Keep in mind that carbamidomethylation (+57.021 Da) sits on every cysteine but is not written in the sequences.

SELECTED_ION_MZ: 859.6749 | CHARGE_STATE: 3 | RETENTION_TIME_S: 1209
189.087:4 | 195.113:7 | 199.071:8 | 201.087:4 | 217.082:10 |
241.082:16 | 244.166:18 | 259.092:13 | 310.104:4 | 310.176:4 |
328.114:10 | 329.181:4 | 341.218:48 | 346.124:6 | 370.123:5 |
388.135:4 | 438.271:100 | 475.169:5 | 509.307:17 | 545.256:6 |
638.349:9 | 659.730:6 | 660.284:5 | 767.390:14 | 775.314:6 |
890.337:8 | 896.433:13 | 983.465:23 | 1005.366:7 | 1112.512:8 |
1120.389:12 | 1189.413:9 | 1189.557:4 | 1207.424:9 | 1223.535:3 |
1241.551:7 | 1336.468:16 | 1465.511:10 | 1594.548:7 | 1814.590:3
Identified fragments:
189.087 → int. ES-CO
195.113 → int. PP
199.071 → int. ES-H2O
201.087 → int. AE
217.082 → int. ES
241.082 → int. EE-H2O
244.166 → y2+
259.092 → int. EE
328.114 → int. ESE-H2O
329.181 → b3+
341.218 → y3+
346.124 → int. ESE
370.123 → int. EEE-H2O
388.135 → int. EEE
438.271 → y4+
475.169 → int. SEEE
509.307 → y5+
545.256 → b5+
638.349 → y6+
659.730 → b12-H2O++
660.284 → b6+
767.390 → y7+
775.314 → b7+
890.337 → b8+
896.433 → y8+
983.465 → y9+
1005.366 → b9+
1112.512 → y10+
1120.389 → b10+
1189.413 → b11-H2O+
1207.424 → b11+
1223.535 → y11-H2O+
1241.551 → y11+
1336.468 → b12+
1465.511 → b13+
1594.548 → b14+
Likeliest peptide: KAESEDDDDDSEEESEEEAPPPK
ID confidence: 0.99
Modified residues: none
Monoisotopic mass: 2576.0046 Da
Share of listed intensity explained: 97%
Cleavages seen: 18 of 22
From protein: Nucleolin (ncl, A0A671Z3U5)
Observed mass: 2576.003 Da
Stretches of unproven order: K1-E3, S4-E5, P22-K23

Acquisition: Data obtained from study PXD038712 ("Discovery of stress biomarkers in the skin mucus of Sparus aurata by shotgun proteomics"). Material from Sparus aurata was analysed. Cleavage enzyme: trypsin. What were the spectra measured on? Q Exactive.